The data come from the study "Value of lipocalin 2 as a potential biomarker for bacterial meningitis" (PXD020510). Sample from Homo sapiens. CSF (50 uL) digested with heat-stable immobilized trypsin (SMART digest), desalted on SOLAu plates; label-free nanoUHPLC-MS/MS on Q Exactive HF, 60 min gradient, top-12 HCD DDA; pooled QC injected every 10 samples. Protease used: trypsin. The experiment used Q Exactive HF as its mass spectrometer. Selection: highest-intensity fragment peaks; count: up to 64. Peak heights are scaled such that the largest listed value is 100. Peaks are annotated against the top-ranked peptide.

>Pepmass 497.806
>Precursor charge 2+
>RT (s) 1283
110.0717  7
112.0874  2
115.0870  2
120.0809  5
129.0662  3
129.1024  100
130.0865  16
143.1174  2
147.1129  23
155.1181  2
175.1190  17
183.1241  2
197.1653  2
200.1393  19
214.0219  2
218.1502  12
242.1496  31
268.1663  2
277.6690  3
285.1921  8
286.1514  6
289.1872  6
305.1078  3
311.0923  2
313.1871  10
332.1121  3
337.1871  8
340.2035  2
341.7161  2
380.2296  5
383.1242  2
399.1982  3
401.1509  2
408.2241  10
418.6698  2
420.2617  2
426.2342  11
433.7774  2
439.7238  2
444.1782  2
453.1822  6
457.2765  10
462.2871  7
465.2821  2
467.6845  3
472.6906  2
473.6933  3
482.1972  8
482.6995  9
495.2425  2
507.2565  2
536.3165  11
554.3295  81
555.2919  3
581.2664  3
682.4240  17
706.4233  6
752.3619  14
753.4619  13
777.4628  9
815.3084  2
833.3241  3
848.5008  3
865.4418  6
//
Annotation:
147.1129 y1 +K
218.1502 y2 +A
289.1872 y3 +A
457.2765 y5 +PA
554.3295 y6 +P
277.6690 y6^2
682.4240 y7 +K
341.7161 y7^2
753.4619 y8 +A
433.7774 y9^2 +L
462.2871 y10^2 +G
129.0662 b2 +AG
242.1496 b3 +L
313.1871 b4 +A
706.4233 b8
777.4628 b9 +A
848.5008 b10 +A
129.1024 y1-H2O
130.0865 y1-NH3
200.1393 y2-H2O
380.2296 b9-H2O^2
285.1921 a4
337.1871 PPAA internal
408.2241 PPAAA internal
Proposed peptide: AGLAKPPAAAK
ID confidence: 99%
Close rivals: none close
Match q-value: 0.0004 | Source protein: Adherens junction-associated protein 1 (AJAP1, Q9UKB5) | Location: 115-125 | Organism: Homo sapiens | Measured neutral mass: 993.597 Da | Residues the ladder does not order: P7-A8